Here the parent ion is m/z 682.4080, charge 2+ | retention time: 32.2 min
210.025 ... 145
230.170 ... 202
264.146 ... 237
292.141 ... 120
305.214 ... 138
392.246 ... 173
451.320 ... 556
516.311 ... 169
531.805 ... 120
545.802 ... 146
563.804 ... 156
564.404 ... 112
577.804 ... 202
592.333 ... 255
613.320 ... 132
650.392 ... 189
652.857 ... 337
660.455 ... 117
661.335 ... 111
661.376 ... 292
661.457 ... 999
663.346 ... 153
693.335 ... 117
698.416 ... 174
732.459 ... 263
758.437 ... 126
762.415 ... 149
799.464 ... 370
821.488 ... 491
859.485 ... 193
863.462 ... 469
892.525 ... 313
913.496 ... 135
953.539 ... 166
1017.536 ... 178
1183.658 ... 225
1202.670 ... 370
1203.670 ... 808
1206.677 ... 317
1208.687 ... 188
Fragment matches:
305.214,cleaved tag
392.246,b1
451.320,y1
758.437,y4
859.485,y5
913.496,b6
Potential peptides:
  (+304.21)-SITGSYK(+304.21), probability 0.90
Modifications: a TMTpro tag on the N-terminus and a TMTpro tag on K7
Calculated monoisotopic mass: 1362.8004 Da
Precursor error: +0.8 ppm
Matched intensity: 13%
Protein's organism: Mus musculus
Precursor neutral mass: 1362.801 Da

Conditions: The material is from Mus musculus. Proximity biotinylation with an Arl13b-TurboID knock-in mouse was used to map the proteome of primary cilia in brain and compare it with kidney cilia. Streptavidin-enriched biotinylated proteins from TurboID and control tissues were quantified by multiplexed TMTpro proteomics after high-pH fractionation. Cleaved with trypsin. Fragmentation mode: HCD.